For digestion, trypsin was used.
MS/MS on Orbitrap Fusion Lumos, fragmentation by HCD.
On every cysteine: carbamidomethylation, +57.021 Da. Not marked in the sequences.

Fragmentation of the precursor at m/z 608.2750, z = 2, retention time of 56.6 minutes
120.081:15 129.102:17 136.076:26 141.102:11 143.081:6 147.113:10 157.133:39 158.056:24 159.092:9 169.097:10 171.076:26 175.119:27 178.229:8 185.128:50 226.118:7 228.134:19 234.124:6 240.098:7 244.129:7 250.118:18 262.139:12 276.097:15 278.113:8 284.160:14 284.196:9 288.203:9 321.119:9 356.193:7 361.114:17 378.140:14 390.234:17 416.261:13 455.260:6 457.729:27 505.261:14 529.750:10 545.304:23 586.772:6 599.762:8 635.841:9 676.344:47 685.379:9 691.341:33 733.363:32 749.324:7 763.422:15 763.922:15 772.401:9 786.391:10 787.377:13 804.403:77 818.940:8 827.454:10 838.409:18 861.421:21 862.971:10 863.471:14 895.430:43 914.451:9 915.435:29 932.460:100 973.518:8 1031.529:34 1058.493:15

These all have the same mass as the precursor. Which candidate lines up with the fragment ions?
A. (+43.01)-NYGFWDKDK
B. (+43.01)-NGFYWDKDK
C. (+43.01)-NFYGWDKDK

A

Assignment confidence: 0.90
Explained peaks:
- 120.081: F immonium
- 129.102: y1-H2O
- 136.076: Y immonium
- 147.113: y1
- 158.056: b1
- 159.092: W immonium
- 244.129: y2-H2O
- 262.139: y2
- 321.119: b2
- 361.114: b3-NH3
- 378.140: b3
- 390.234: y3
- 505.261: y4
- 529.750: y8²⁺
- 599.762: parent-NH3²⁺
- 691.341: y5
- 838.409: y6
- 895.430: y7
- 1058.493: y8